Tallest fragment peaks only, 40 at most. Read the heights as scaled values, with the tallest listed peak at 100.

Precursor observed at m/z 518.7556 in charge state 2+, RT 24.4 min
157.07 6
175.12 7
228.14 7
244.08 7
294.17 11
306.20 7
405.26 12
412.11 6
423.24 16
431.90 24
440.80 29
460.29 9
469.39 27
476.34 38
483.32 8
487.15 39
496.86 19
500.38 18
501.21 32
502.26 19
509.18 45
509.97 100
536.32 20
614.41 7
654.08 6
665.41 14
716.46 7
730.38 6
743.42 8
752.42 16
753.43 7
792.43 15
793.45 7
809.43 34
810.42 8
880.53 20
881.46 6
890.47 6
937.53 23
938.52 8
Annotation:
  509.97 parent-H2O++
  809.43 y7
  501.21 b6
  440.80 y8++
  469.39 y9++
  431.90 y8-H2O++
  937.53 y9
  880.53 y8
  536.32 y4
  752.42 y6
  423.24 y3
  792.43 y7-NH3
  665.41 y5
  405.26 y3-H2O or y7++
  294.17 y2
  460.29 y9-H2O++
  743.42 b8
  810.42 y7 isotope
  938.52 y9 isotope
  483.32 b6-H2O
  614.41 b7
  793.45 y7-NH3 isotope
  228.14 b3
  753.43 y6 isotope
  157.07 b2
  881.46 y8 isotope
  890.47 b9
Match: VGAGSEIEM(ox)K
Estimated probability: 99%
Other candidates: none close
Monoisotopic mass: 1035.4907 Da; Mass error: +5.8 ppm; Explained intensity: 68%; Bond coverage: 9 of 9; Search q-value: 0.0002; Protein's organism: Acidithiobacillus caldus; Order not shown by the fragments: none

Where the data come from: This sample is of Acidithiobacillus caldus origin. Sample details: strain: DSM 8584; genome: GCF_000175575.2; setting: axenic continuous culture, 38 °C; medium: Mackintosh basal salt medium with 5 mM potassium tetrathionate, pH 2.0. Cleavage enzyme: trypsin. The instrument was LTQ Orbitrap Elite, and the fragmentation method was CID. The fragment scans are low resolution (about ±0.5 m/z).